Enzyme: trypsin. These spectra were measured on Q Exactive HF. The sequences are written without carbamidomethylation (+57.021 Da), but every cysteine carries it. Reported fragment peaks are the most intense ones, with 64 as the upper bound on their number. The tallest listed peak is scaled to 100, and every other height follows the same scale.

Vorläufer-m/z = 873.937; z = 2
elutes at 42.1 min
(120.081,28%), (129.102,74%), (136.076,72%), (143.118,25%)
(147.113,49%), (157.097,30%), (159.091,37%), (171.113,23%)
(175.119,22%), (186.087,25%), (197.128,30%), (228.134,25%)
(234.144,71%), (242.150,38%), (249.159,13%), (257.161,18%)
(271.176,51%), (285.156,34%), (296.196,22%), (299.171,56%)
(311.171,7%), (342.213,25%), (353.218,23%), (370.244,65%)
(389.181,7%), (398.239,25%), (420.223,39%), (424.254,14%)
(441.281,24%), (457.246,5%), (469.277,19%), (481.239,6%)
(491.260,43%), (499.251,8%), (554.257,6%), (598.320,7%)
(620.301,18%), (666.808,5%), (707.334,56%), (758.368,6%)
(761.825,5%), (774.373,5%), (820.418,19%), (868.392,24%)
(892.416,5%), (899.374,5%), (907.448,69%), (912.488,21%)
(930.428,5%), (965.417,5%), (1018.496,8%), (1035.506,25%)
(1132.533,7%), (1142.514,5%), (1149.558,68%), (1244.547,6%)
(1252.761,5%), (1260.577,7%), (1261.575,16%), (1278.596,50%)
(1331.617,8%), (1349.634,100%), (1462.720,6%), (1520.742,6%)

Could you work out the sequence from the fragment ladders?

Precursor m/z 873.937, charge 2+, neutral mass 1745.859 Da.

Reading from the C-terminal end, the y series starts at water plus a proton (19.018):
y1 147.113: +128.095 = K
y2 234.144: +87.031 = S
y3 420.223: +186.079 = W
y4 491.260: +71.037 = A
y5 620.301: +129.041 = E
y6 707.334: +87.033 = S
y7 820.418: +113.084 = L/I
y8 907.448: +87.030 = S
y9 1035.506: +128.058 = Q
y10 1149.558: +114.052 = N
y11 1278.596: +129.038 = E
y12 1349.634: +71.038 = A
y13 1462.720: +113.086 = L/I
Intact peptide (MH+) less the final y ion: 284.15 = possibly F + H, or Q + R (order not shown)

For the b series, read from the N-terminus and start from a proton (1.007):
b(n) 157.097: +156.090 = possibly R, or G + V (order not shown)
b(n) 228.134: +71.037 = A
b(n) 285.156: +57.022 = G
b(n) 398.239: +113.083 = L/I
b(n) 469.277: +71.038 = A
b(n) 598.320: +129.043 = E

Sequence with mass gaps: <gap 156.090>AGLAENQSLSEAWSK. I and L are not distinguished.

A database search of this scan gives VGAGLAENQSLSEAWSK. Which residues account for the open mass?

- VG: calculated 156.090, observed 156.090
Its calculated mass is 1745.858 Da, and the precursor gives 1745.859.

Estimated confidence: 0.99
Ion assignments:
147.113: y1
234.144: y2
420.223: y3
491.260: y4
620.301: y5
707.334: y6
820.418: y7
907.448: y8
1035.506: y9
1149.558: y10
1278.596: y11
1349.634: y12
1462.720: y13
157.097: b2
228.134: b3
285.156: b4
398.239: b5
469.277: b6
598.320: b7
1132.533: y10-NH3
1260.577: y11-H2O
1261.575: y11-NH3
1331.617: y12-H2O
666.808: y12-NH3(2+)
129.102: a2
257.161: a4
370.244: a5
441.281: a6
143.118: internal-GL-CO
171.113: internal-GL
186.087: internal-GAG
242.150: internal-AGL
299.171: internal-GAGL
159.091: W immonium